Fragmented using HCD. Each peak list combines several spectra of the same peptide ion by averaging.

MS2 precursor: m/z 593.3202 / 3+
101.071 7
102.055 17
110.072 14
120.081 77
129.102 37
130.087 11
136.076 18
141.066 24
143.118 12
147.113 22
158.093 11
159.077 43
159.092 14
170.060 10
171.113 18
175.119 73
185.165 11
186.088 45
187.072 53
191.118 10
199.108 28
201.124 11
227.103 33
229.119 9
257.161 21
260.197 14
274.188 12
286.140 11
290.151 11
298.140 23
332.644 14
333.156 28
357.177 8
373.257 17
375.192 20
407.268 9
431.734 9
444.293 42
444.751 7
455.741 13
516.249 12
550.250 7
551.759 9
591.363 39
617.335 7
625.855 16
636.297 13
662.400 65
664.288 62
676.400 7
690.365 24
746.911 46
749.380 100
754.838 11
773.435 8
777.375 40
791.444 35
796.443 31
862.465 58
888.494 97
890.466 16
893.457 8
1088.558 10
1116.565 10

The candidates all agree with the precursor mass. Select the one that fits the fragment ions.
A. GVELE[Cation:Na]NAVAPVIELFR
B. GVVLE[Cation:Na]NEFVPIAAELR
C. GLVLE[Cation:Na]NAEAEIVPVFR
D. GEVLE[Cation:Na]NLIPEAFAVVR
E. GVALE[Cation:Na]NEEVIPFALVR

The answer is GEVLE[Cation:Na]NLIPEAFAVVR, option D.

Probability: 0.99
Assigned peaks: 102.055 [imm(E)]; 120.081 [imm(F)]; 143.118 [int AV-CO]; 158.093 [y1-NH3]; 159.077 [a2]; 171.113 [int AV]; 175.119 [y1]; 187.072 [b2]; 199.108 [int PE-CO]; 201.124 [int EV-CO]; 227.103 [int PE]; 229.119 [int EV]; 257.161 [y2-NH3]; 274.188 [y2]; 286.140 [b3]; 290.151 [int AFA]; 298.140 [int PEA]; 373.257 [y3]; 444.293 [y4]; 444.751 [y8^2]; 516.249 [int PEAFA]; 550.250 [b5]; 591.363 [y5]; 636.297 [a6]; 662.400 [y6]; 664.288 [b6]; 690.365 [y12^2]; 746.911 [y13^2]; 749.380 [a7]; 773.435 [y7-H2O]; 777.375 [b7]; 791.444 [y7]; 796.443 [y14^2]; 862.465 [a8]; 888.494 [y8]; 890.466 [b8]; 1088.558 [a10]; 1116.565 [b10]